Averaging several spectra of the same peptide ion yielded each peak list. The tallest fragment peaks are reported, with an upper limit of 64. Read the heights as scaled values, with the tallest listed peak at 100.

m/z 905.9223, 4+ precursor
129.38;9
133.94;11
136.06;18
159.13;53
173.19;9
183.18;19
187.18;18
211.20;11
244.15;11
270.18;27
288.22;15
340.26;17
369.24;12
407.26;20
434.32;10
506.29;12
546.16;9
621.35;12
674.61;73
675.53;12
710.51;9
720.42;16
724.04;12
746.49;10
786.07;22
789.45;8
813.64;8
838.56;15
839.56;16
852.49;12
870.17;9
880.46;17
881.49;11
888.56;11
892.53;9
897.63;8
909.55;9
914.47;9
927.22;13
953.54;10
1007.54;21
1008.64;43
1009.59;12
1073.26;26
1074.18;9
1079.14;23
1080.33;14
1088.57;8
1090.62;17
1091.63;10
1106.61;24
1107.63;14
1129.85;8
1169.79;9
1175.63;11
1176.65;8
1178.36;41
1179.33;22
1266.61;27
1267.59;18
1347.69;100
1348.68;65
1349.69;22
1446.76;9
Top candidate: SVTVPDHGVDVC[Carbamidomethyl]PLEYNEYVPC[Carbamidomethyl]HDGAYISSLK
Certainty: high
Could also be: none found
Calculated mass: 3619.6599 Da
Matched intensity: 65%
Residues the ladder does not order: S1-V2, V4-V9, E18-Y19, P21-C22, G25-A26, Y27-I28, S29-K32
Peak identities: immonium Y 136.06; a2 159.13; b2 187.18; b3-H2O 270.18; b3 288.22; y4 434.32; y12^2 674.61; y6 710.51; y13^2 724.04; y20^3 786.07; y8 838.56; y15^2 870.17; b9 892.53; y16^2 927.22; y9 953.54; b10 1007.54; y17^2 1008.64; y18^2 1073.26; b19-H2O^2 or y28^3 1079.14; y10 1090.62; y10 iso1 1091.63; b11 1106.61; b11 iso1 1107.63; y19^2 1129.85; y20^2 1178.36; b12 1266.61; b12 iso1 1267.59; y12 1347.69; y12 iso1 1348.68; y13 1446.76

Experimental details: Origin (species): Zea mays. The technique used to fragment the peptides was HCD. MS2 resolution: low (0.5 m/z tolerance).